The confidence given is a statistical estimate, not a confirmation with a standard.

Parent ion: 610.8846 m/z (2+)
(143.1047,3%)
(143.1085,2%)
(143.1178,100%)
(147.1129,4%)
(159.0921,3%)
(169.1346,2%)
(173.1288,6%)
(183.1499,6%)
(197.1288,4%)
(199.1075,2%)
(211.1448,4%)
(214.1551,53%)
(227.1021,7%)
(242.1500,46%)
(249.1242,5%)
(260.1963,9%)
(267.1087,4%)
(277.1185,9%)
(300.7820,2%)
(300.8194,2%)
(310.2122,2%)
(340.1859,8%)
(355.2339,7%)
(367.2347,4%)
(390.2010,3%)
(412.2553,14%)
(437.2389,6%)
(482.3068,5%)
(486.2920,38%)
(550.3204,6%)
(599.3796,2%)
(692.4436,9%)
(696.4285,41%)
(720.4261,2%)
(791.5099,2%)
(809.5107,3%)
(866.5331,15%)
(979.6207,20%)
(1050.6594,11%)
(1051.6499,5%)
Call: [Carbamidomethyl]-IALGIPLPEIK [strong]
Modifications: carbamidomethylation on the N-terminus | Precursor error: +0.5 ppm | Cleavages seen: 9 of 10 | Protein: Carbamoyl-phosphate synthase [ammonia], mitochondrial (Cps1, P07756) | Residues: 741-751 | Taxon: Rattus norvegicus | Measured neutral mass: 1219.755 Da
Assigned peaks: {"a1": 143.12, "y1": 147.11, "internal IP-CO": 183.15, "internal PE-CO": 199.11, "internal IP": 211.14, "a2": 214.16, "internal PE": 227.10, "b2": 242.15, "y2": 260.20, "internal LPE": 340.19, "b3": 355.23, "b4": 412.26, "internal PLPE": 437.24, "y4": 486.29, "internal PLPEI": 550.32, "y5": 599.38, "y6": 696.43, "y7-H2O": 791.51, "y7": 809.51, "y8": 866.53, "y9": 979.62, "y10": 1050.66}

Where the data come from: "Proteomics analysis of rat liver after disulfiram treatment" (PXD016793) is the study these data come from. Material from Rattus norvegicus was analysed. Conditions of this sample: strain: Sprague-Dawley; material: liver; treatment: disulfiram; dose: 100 mg/kg body weight; medium: standard diet; time: 12 weeks. For digestion, trypsin was used. Tandem mass spectra were obtained on Q Exactive by means of HCD fragmentation.